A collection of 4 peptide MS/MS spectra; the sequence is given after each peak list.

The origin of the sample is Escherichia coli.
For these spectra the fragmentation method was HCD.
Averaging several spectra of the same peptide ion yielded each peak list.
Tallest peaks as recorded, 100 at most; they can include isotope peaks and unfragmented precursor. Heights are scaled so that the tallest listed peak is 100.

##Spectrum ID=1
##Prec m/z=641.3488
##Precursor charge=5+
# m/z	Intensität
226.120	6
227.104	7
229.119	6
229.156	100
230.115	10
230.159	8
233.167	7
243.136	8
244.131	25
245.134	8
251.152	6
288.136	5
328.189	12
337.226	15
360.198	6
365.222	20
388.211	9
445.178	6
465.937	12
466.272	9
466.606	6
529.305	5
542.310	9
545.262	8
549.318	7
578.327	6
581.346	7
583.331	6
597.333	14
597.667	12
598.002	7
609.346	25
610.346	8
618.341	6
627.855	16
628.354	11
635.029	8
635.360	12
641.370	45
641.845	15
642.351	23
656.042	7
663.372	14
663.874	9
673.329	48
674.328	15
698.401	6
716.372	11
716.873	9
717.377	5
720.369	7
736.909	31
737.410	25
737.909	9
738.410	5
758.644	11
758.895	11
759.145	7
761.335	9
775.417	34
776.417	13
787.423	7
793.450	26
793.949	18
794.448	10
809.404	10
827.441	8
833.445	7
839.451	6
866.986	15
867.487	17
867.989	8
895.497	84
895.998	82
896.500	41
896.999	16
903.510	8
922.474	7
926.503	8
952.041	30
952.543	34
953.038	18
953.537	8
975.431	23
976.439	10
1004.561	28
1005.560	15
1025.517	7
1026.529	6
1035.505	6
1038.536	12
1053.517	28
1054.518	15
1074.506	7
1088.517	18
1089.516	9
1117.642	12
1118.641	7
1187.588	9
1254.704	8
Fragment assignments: 328.189 -> b3; 388.211 -> y6(2+); 529.305 -> y13(3+); 549.318 -> y4; 578.327 -> y14(3+); 597.333 -> y15(3+); 597.667 -> y15(3+) 13C; 598.002 -> y15(3+) 13C2; 627.855 -> y10(2+); 628.354 -> y10(2+) 13C; 635.029 -> y16(3+); 635.360 -> y16(3+) 13C; 663.372 -> y11(2+); 663.874 -> y11(2+) 13C; 736.909 -> y12(2+); 737.410 -> y12(2+) 13C; 737.909 -> y12(2+) 13C2; 738.410 -> y12(2+) 13C3; 775.417 -> y6; 776.417 -> y6 13C; 793.450 -> y13(2+); 793.949 -> y13(2+) 13C; 794.448 -> y13(2+) 13C2; 866.986 -> y14(2+); 867.487 -> y14(2+) 13C; 867.989 -> y14(2+) 13C2; 895.497 -> y15(2+); 895.998 -> y15(2+) 13C; 896.500 -> y15(2+) 13C2; 896.999 -> y15(2+) 13C3; 903.510 -> y7; 952.041 -> y16(2+); 952.543 -> y16(2+) 13C; 953.038 -> y16(2+) 13C2; 953.537 -> y16(2+) 13C3; 1004.561 -> y8; 1005.560 -> y8 13C; 1117.642 -> y9; 1118.641 -> y9 13C; 1187.588 -> b11; 1254.704 -> y10
Putative peptide: IVDVSEKESEALLGFLFAHITKPEFQVR
Probability: 99%
Calculated monoisotopic mass: 3201.7074 Da

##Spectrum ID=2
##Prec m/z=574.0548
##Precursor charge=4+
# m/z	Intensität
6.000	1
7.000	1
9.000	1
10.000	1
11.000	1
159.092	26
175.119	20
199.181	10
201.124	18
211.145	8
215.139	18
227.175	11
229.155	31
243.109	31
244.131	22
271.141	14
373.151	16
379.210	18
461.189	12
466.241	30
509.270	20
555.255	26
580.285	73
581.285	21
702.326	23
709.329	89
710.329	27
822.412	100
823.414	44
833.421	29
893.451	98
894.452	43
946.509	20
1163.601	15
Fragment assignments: 159.092 -> immonium W; 175.119 -> y1; 199.181 -> int(IL-CO); 201.124 -> b2; 227.175 -> int(IL); 243.109 -> int(AGN); 271.141 -> int(GNV); 373.151 -> int(WAD); 379.210 -> y3; 466.241 -> y4; 555.255 -> b5-H2O; 580.285 -> y5; 581.285 -> y5 13C; 709.329 -> y6; 710.329 -> y6 13C; 822.412 -> y7; 823.414 -> y7 13C; 833.421 -> b7; 893.451 -> y8; 894.452 -> y8 13C; 946.509 -> b8
Putative peptide: ISWADLFILAGNVALENSGFR
Probability: 99%
Calculated monoisotopic mass: 2292.1903 Da; Organism: Escherichia coli

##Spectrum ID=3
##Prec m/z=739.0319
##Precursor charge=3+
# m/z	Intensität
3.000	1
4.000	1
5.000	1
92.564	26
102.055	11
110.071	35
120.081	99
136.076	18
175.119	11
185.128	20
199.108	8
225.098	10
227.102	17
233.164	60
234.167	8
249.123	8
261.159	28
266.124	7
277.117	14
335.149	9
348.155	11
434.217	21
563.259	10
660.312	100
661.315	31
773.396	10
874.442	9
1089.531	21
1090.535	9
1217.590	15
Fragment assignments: 102.055 -> immonium E; 110.071 -> immonium H; 120.081 -> immonium F; 175.119 -> y1; 199.108 -> int(PE-CO); 225.098 -> int(SH); 227.102 -> int(PE); 233.164 -> a2; 234.167 -> a2 13C; 249.123 -> int(FE-CO); 261.159 -> b2; 266.124 -> int(HQ); 277.117 -> int(FE); 335.149 -> y3; 348.155 -> int(FEA); 434.217 -> y4; 563.259 -> y5; 660.312 -> y6; 661.315 -> y6 13C; 773.396 -> y7; 874.442 -> y8; 1089.531 -> y10; 1090.535 -> y10 13C; 1217.590 -> y11
Putative peptide: IFEAAELSHQTNTLPEVCGR
Probability: 99%
Calculated monoisotopic mass: 2214.0739 Da; Organism: Escherichia coli

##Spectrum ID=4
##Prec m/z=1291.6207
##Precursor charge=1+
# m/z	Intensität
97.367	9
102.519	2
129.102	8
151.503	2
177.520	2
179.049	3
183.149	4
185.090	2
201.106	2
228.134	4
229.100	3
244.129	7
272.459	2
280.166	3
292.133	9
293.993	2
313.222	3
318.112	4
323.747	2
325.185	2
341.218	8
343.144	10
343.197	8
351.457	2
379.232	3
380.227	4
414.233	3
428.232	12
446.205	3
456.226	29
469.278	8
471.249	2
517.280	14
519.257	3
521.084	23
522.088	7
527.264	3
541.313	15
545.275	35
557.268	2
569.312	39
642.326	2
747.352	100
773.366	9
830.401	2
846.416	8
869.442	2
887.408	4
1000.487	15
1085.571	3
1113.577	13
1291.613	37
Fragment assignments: 179.049 -> y1; 201.106 -> int(PM-CO); 228.134 -> int(GGL); 229.100 -> int(PM); 244.129 -> b2; 292.133 -> y2; 318.112 -> int(DAM); 341.218 -> int(GGLL); 343.144 -> int(PMGG); 446.205 -> b4; 456.226 -> int(PMGGL); 517.280 -> a5; 519.257 -> y5; 545.275 -> b5; 569.312 -> int(PMGGLL); 642.326 -> b6; 747.352 -> y7; 773.366 -> b7; 846.416 -> y8; 887.408 -> b9; 1000.487 -> b10; 1085.571 -> a11; 1113.577 -> b11; 1291.613 -> p
Putative peptide: KDAMVPMGGLLC(cam)
Probability: 99%
Calculated monoisotopic mass: 1290.6134 Da; Organism: Escherichia coli